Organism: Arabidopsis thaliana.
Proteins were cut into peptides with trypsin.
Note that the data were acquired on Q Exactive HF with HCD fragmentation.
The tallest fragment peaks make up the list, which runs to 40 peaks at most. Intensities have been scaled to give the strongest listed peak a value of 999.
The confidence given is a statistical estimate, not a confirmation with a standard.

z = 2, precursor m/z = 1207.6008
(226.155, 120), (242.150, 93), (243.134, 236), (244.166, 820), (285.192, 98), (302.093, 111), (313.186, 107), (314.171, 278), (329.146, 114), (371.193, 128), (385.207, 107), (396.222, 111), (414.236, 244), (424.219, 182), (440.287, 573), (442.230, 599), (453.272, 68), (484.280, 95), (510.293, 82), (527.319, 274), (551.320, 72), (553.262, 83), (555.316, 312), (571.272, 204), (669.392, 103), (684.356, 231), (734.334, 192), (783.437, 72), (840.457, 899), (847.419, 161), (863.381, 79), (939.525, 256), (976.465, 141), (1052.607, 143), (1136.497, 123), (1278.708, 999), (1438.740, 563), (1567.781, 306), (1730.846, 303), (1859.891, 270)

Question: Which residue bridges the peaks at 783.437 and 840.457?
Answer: Here the gap is 57.020, a match for glycine (G) with its residue mass of 57.021.

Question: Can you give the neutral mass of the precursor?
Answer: 2413.187 Da, which is the difference m/z − 1.00728 multiplied by 2.

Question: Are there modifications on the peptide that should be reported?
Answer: Yes. Present: carbamidomethylation on C10.

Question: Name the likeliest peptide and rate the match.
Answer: IEAAGIEYEC[+57.0215]PELVGNTQPVPK [99%]

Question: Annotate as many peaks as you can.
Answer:
244.17  y2
440.29  y4
669.39  y6
783.44  y7
840.46  y8
939.53  y9
1052.61  y10
1278.71  y12
1438.74  y13
1567.78  y14
1730.85  y15
1859.89  y16
243.13  b2
314.17  b3
385.21  b4
442.23  b5
555.32  b6
684.36  b7
847.42  b8
976.47  b9
1136.50  b10
226.16  y2-H2O
551.32  y5-NH3
424.22  b5-H2O
414.24  a5
527.32  a6
242.15  internal AGI
313.19  internal AAGI
329.15  internal EAAG
371.19  internal AGIE

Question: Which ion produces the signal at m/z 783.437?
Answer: You are looking at y7 at m/z 783.437, which corresponds to the last 7 residues (NTQPVPK), charge 1+.